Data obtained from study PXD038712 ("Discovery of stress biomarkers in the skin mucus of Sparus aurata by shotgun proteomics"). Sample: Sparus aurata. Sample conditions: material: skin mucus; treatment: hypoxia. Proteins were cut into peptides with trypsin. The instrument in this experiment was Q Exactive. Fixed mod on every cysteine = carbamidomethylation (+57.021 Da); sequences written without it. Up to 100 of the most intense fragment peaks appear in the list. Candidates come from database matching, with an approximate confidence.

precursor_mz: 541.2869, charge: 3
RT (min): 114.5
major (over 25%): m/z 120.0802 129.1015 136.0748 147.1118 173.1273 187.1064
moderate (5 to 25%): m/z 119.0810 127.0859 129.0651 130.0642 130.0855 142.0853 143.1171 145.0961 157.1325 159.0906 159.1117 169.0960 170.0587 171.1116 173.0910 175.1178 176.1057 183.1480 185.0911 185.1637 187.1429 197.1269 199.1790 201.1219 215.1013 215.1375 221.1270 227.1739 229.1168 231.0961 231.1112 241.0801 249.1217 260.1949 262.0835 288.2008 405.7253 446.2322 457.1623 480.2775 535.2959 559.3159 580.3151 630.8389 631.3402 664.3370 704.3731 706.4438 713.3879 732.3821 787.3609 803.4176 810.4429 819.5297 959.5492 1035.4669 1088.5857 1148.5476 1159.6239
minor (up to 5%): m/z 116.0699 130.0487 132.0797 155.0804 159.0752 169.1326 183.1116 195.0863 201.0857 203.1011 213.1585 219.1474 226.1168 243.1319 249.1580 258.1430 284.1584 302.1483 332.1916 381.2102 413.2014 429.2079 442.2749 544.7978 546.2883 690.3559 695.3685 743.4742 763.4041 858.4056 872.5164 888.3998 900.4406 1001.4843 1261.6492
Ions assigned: 120.0802 (Imm-F), 129.1015 (y1-H2O+), 130.0855 (y1-NH3+), 147.1118 (y1+), 187.1064 (a2+), 187.1429 (y3++), 215.1013 (b2+), 260.1949 (y2+), 480.2775 (y8++), 544.7978 (y9++), 580.3151 (y10++), 630.8389 (y11++), 631.3402 (y11++ iso1), 695.3685 (y12-H2O++), 704.3731 (y12++), 743.4742 (y6+), 872.5164 (y7+), 959.5492 (y8+), 1088.5857 (y9+), 1159.6239 (y10+)
Possible identities:
  DVFTAESEVRDIIK	0.99
PTMs: none; Chemical formula: C71H116N18O25; Mass error: +1.8 ppm; Cleavages seen: 10 of 13; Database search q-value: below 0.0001